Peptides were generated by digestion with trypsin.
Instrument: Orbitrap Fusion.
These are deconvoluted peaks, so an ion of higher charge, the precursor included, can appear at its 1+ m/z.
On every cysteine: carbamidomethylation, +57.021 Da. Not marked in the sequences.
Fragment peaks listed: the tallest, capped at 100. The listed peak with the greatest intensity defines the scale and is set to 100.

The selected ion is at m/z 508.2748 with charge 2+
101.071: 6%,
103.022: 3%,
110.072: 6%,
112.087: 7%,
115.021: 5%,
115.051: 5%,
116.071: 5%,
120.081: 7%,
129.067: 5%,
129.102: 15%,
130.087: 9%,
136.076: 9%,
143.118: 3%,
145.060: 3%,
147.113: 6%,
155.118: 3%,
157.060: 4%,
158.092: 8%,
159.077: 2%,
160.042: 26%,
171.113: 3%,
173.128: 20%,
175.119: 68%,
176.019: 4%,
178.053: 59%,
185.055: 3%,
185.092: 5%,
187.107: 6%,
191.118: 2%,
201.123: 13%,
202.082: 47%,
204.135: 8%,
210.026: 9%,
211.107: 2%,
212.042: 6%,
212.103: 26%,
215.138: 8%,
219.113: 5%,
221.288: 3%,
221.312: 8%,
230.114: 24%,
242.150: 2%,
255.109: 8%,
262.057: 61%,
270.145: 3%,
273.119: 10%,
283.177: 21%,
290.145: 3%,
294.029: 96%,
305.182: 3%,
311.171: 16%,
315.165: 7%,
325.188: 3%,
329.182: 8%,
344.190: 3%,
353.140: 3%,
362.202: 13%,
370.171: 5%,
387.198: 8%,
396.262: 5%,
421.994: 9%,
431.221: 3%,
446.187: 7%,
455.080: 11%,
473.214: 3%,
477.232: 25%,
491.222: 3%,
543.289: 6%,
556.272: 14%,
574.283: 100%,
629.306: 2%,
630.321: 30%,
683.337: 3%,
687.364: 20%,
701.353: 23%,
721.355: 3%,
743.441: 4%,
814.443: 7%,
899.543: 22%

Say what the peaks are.
a2 101.071 | b2 129.067 | y1-H2O 129.102 | y1-NH3 130.087 | y1 147.113 | y2-NH3 187.107 | y2 204.135 | b3-H2O 212.103 | b3 230.114 | y3 305.182 | b4-H2O 311.171 | b4 329.182 | y7^2 344.190 | y4 362.202 | y5 477.232 | y6-H2O 556.272 | y6 574.283 | y7 687.364

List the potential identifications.
GATVLPN[Deamidated]GTGK [high]

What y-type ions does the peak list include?
y1, y2, y3, y4, y5, y6 and y7.